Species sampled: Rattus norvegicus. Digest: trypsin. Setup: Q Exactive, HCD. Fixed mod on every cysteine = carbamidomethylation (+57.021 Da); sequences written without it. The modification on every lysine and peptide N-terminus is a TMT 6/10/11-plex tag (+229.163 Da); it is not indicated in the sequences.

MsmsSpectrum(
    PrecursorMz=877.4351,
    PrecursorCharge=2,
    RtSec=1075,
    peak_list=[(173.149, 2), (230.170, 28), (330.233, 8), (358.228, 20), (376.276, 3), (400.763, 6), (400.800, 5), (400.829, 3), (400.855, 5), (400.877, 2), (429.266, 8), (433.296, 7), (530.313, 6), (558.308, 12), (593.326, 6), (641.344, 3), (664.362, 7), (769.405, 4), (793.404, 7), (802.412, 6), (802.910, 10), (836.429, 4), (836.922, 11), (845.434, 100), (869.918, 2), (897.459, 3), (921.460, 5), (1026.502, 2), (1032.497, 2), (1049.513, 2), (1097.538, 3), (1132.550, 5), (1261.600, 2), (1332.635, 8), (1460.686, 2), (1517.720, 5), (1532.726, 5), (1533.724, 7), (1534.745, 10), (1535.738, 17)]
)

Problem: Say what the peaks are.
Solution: y1 at 376.276; y2 at 433.296; y3 at 593.326; y4 at 664.362; y5 at 793.404; y6 at 921.460; y7 at 1049.513; b1 at 358.228; b2 at 429.266; b3 at 558.308; y7-NH3 at 1032.497; y9-CH4SO at 1261.600; y10-CH4SO at 1332.635; b4-CH4SO at 641.344; b5-CH4SO at 769.405; b6-CH4SO at 897.459; b7-CH4SO at 1026.502; b8-CH4SO at 1097.538; a1 at 330.233; a3 at 530.313; precursor-CH4SO++ at 845.434; whole tag at 230.170

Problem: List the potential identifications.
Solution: QAEM(+15.99)QQEACGK (99%)